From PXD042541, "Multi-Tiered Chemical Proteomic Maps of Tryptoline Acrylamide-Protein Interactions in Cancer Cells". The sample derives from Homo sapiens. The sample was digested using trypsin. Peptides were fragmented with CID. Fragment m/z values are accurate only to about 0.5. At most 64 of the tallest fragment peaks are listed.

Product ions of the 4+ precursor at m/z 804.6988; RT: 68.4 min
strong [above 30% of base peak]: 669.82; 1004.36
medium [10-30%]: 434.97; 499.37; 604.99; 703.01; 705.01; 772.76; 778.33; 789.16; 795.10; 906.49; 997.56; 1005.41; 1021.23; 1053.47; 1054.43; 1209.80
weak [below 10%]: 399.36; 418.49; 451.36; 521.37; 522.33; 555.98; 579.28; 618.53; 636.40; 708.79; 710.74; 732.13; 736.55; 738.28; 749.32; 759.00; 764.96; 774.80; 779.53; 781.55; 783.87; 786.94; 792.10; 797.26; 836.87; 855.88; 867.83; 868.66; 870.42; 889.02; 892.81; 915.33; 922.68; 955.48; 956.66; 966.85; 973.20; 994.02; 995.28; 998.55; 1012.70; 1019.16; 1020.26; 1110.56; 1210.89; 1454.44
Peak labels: {"y1": 451.36, "y7²⁺": 705.01, "y10²⁺": 855.88, "y11²⁺": 906.49, "y13²⁺": 1004.36, "y13³⁺": 669.82, "y14²⁺": 1053.47, "y14³⁺": 703.01, "y16³⁺": 783.87, "b4²⁺": 399.36, "b5": 868.66, "b5²⁺": 434.97, "b6": 997.56, "b6²⁺": 499.37, "b8": 1209.80, "b15²⁺": 973.20, "y13-H2O²⁺": 995.28, "b7 or y15²⁺": 1110.56, "b6 M+1": 998.55, "b8 M+1": 1210.89}
Best match: (+304.21)-GC(+57.02)FQAEIVPVTTTVHDDK(+304.21)GTK(+304.21)
Conf.: very strong, 99%
Close rivals: none close
PTMs: a TMTpro tag on the N-terminus, carbamidomethylation on C2, a TMTpro tag on K18 and a TMTpro tag on K21
Chemical formula: C123[13C]21H234N30[15N]6O43S
Precursor error: +5.7 ppm
Bond coverage: 10 of 20
Taxon: Homo sapiens
Neutral mass: 3214.766 Da